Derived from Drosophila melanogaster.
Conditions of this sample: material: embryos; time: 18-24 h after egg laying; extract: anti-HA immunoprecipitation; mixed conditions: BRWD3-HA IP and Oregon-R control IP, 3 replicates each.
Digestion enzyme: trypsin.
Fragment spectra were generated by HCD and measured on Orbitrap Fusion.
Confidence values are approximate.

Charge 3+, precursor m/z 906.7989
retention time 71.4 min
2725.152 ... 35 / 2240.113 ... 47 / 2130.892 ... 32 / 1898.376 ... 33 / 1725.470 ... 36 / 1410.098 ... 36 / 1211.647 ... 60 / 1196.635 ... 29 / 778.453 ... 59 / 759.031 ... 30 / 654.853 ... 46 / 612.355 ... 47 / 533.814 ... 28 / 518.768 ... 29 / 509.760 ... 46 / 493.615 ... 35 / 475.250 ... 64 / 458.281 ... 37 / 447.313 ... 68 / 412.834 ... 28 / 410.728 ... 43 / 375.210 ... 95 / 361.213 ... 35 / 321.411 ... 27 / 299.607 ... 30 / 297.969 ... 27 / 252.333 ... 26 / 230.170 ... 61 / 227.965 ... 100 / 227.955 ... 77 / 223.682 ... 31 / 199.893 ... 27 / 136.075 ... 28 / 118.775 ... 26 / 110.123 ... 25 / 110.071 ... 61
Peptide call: [+229.1629]-DLPGHAESYNPPPEYLFDAK[+229.1629] (90%)
PTMs: a TMT 6/10/11-plex tag on the N-terminus and a TMT 6/10/11-plex tag on K20; Calculated mass: 2717.3743 Da; Mass error: +0.2 ppm; Intensity explained: 44%; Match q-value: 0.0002; Precursor neutral mass: 2717.375 Da; Stretches of unproven order: D1-L2, P3-G4, Y9-P11, P13-D18, A19-K20
Peak annotations: y2 447.313 | y8 1211.647 | y9^2 654.853 | b2 458.281 | b4 612.355 | b5^2 375.210 | b6^2 410.728 | b7^2 475.250 | b8^2 518.768 | b8-18^2 509.760 | H immonium 110.071 | Y immonium 136.075 | intact tag 230.170